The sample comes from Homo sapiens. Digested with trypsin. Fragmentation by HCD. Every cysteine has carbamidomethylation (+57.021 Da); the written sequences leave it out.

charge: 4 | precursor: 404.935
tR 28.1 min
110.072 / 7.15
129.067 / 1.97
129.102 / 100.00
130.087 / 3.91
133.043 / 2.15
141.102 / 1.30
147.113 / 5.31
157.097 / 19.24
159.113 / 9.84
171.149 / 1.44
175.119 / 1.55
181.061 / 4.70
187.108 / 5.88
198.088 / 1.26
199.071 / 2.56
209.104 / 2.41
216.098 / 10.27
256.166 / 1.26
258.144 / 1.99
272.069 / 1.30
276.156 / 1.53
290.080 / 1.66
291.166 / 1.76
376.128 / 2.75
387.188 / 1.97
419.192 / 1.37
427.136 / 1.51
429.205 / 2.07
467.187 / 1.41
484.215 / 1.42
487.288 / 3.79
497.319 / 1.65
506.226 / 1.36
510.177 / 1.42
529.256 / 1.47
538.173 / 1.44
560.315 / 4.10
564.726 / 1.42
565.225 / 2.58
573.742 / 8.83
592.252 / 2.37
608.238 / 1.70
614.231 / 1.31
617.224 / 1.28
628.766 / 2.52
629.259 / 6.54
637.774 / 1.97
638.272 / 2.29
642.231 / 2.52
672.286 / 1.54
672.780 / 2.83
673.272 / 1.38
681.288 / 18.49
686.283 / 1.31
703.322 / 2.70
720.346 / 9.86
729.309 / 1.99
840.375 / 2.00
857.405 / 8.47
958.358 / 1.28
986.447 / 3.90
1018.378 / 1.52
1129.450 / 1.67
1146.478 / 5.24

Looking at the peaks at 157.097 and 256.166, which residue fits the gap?
The peaks are 99.069 apart, matching valine (V) with residue mass 99.068.

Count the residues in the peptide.
Residues: 13.

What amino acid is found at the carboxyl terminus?
Lysine, i.e. K.

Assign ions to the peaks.
147.11 y1, 276.16 y2, 560.32 y4, 720.35 y5, 857.41 y6, 429.21 y6 2+, 986.45 y7, 1146.48 y8, 573.74 y8 2+, 637.77 y9 2+, 681.29 y10 2+, 157.10 b2, 256.17 b3, 130.09 y1-NH3, 258.14 y2-H2O, 387.19 y3-NH3, 703.32 y5-NH3, 840.38 y6-NH3, 1129.45 y8-NH3, 565.23 y8-NH3 2+, 628.77 y9-H2O 2+, 629.26 y9-NH3 2+, 672.29 y10-H2O 2+, 672.78 y10-NH3 2+, 129.10 a2, 159.11 internal VS-CO, 187.11 internal VS, 198.09 internal SQ-H2O, 216.10 internal SQ, 272.07 internal CE-H2O, 290.08 internal CE, 376.13 internal SQC, 427.14 internal CEH, 110.07 imm. H, 133.04 imm. C(cam), 638.27 y9 2+ iso1

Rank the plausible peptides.
GVVSQCEHCRQEK, very likely, 90%

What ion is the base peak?
The m/z 129.102 peak is a2, meaning the first 2 residues (GV), charge 1+, minus CO.

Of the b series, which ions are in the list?
b2 and b3.

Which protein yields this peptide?
Zinc finger MYM-type protein 3 (ZMYM3, Q14202), residues 628 to 640.

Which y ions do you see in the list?
y1, y2, y4, y5, y6, y7, y8, y9 and y10.